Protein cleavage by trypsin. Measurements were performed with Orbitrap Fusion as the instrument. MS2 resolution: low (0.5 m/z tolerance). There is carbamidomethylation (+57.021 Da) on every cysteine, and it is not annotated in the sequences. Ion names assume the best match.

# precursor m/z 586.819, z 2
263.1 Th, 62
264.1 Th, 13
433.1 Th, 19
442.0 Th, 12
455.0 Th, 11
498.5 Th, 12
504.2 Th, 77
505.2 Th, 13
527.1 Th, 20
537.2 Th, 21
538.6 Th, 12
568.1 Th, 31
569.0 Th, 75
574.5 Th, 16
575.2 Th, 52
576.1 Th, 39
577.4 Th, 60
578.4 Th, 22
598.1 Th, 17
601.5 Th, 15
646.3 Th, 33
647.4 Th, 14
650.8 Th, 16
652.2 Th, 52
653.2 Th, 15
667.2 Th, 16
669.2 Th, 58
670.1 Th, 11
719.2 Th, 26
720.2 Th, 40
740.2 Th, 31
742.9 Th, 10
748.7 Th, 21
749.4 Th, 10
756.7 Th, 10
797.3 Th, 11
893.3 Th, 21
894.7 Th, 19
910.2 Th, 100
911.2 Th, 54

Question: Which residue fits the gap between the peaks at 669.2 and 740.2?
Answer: Gap 71.0: alanine (A), residue mass 71.0.

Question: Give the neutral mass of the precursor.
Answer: 1171.623 Da, the result of (m/z minus 1.00728) times 2.

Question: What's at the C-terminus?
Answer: F, phenylalanine.

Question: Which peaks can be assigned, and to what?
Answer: 263.1: y2, 433.1: y4, 504.2: y5, 505.2: y5 iso1, 527.1: b5, 575.2: y6, 577.4: precursor-H2O++, 598.1: b6, 646.3: y7, 647.4: y7 iso1, 652.2: b7-NH3, 653.2: b7-NH3 iso1, 669.2: b7, 670.1: b7 iso1, 740.2: b8, 797.3: b9, 893.3: b10-NH3, 910.2: b10, 911.2: b10 iso1

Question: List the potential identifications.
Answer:
* IDANLAAAGLPF	99%